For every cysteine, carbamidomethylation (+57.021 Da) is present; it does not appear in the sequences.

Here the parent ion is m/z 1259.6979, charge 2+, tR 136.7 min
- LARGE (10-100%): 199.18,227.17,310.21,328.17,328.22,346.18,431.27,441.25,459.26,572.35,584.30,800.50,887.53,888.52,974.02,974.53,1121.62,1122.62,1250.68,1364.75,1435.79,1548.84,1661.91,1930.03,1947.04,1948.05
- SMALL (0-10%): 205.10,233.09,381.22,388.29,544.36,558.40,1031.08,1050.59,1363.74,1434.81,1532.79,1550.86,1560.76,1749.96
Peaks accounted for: {"388.29": "y3 +LKK", "558.40": "y5 +GI", "800.50": "y8 +GAN", "887.53": "y9 +S", "1050.59": "y10 +Y", "1121.62": "y11 +A", "1250.68": "y12 +E", "1363.74": "y13 +I", "1434.81": "y14 +A", "1548.84": "y15 +N", "1661.91": "y16 +I", "1947.04": "y19 +PTS", "974.02": "y19^2+", "227.17": "b2 +II", "328.22": "b3 +T", "459.26": "b4 +M", "572.35": "b5 +L", "1930.03": "y19-NH3", "310.21": "b3-H2O", "441.25": "b4-H2O", "199.18": "a2", "431.27": "a4", "205.10": "TM-CO internal", "233.09": "TM internal", "328.17": "ITM-H2O internal", "346.18": "ITM internal", "584.30": "PTSINA internal", "974.53": "y19^2+ 13C", "1364.75": "y13 13C", "1948.05": "y19 13C"}
Candidates:
#1 IITMLPTSINAIEAYSGANGILKK - confident, 99%
Chemical formula: C113H192N28O34S | Backbone bonds with an ion: 15 of 23 | Precursor neutral mass: 2517.381 Da | Order not shown by the fragments: P6-S8, G17-N19, G20-I21, L22-K24

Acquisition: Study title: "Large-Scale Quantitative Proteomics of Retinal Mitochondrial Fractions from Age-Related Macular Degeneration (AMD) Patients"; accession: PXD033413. The sample was prepared from Homo sapiens. Recorded for this sample: material: retinal pigment epithelium, organelle-enriched fraction; clinical group: no AMD (Minnesota Grading System stage 1). Digestion of the proteins employed trypsin. Acquired on Orbitrap Fusion Lumos.